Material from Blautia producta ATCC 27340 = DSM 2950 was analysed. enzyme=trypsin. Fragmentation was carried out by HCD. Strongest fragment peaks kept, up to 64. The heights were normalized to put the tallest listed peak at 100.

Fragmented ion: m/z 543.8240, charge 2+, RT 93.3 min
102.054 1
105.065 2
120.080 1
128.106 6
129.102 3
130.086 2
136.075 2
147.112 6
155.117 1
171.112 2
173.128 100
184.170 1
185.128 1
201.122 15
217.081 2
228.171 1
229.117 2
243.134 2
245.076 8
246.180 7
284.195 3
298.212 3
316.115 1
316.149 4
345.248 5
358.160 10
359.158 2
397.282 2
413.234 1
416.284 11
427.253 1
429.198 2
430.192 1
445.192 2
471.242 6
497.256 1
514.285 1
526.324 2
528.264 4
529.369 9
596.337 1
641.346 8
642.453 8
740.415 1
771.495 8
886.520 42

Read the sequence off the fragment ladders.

The precursor appears at m/z 543.8240 with charge 2+; its neutral mass is 1085.633 Da.

y series, C-terminal end first, starting from the mass of water plus a proton (19.018):
y1 147.112: +128.094 = K
y2 246.180: +99.068 = V
y3 345.248: +99.068 = V
y4 416.284: +71.036 = A
y5 529.369: +113.085 = L/I
y6 642.453: +113.084 = L/I
y7 771.495: +129.042 = E
y8 886.520: +115.025 = D
Subtract the last y ion from the whole peptide (MH+): 200.12 = a gap that may be L/I + S, or T + V (this step gives no order)

b ions: N-terminus first, starting mass one proton (1.007):
b2 201.122: +200.115 = a gap that may be L/I + S, or T + V (this step gives no order)
b3 316.149: +115.027 = D
b4 445.192: +129.043 = E

What the steps support is (200.115 Da)DELLAVVK; they leave the rest open. Each L may be isoleucine.

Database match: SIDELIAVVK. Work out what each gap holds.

200.115 = SI (calculated 200.116)
Whole peptide: calculated 1085.633 Da, measured 1085.633.

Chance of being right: 99%
Marked peaks: y1 at 147.112; y2 at 246.180; y3 at 345.248; y4 at 416.284; y5 at 529.369; y6 at 642.453; y7 at 771.495; y8 at 886.520; b2 at 201.122; b3 at 316.149; b4 at 445.192; y1-18 at 129.102; y1-17 at 130.086; y2-18 at 228.171; a2 at 173.128; internal AV at 171.112; internal IA at 185.128; internal DE-28 at 217.081; internal ID at 229.117; internal EL at 243.134; internal DE at 245.076; internal IAV at 284.195; internal LIA at 298.212; internal IDE at 358.160; internal LIAV at 397.282; internal ELIA at 427.253; internal IDEL at 471.242; imm E at 102.054